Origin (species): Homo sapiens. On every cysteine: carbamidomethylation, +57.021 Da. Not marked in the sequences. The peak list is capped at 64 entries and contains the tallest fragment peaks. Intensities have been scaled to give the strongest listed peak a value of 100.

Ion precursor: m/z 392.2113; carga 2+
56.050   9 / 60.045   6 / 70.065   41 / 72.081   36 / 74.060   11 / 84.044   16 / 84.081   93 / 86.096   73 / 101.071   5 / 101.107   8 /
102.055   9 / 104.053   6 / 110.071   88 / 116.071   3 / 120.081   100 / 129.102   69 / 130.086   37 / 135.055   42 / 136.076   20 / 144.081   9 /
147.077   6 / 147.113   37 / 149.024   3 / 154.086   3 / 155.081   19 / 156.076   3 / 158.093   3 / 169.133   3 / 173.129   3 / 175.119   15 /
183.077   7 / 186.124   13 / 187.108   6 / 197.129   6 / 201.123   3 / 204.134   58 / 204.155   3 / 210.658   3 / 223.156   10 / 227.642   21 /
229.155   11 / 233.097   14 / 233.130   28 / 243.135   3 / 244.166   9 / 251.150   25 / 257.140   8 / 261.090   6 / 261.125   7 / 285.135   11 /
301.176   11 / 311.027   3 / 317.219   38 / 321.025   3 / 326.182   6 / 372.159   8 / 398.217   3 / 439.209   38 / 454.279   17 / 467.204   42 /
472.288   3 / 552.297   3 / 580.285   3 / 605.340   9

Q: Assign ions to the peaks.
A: 147.113: y(1) +K | 204.134: y(2) +G | 317.219: y(3) +L | 454.279: y(4) +H | 227.642: y(4)^2+ | 301.176: y(5)^2+ +F | 183.077: b(2) +(-nh3)-QA | 467.204: b(4) +FH | 580.285: b(5) +L | 129.102: y(1)-18 | 130.086: y(1)-17 | 186.124: y(2)-18 | 187.108: y(2)-17 | 84.044: a(1) | 155.081: a(2) | 439.209: a(4) | 552.297: a(5) | 223.156: internal HL-28 | 251.150: internal HL | 257.140: internal FH-28 | 285.135: internal FH | 398.217: internal FHL | 84.081: imm(K-17) | 86.096: imm(L/I) | 101.071: imm(Q) | 101.107: imm(K) | 110.071: imm(H) | 120.081: imm(F)

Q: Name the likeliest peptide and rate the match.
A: (-nh3)-QAFHLGK
Confidence: 0.99
Other candidates: n/a

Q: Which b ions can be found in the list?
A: b2, b4 and b5.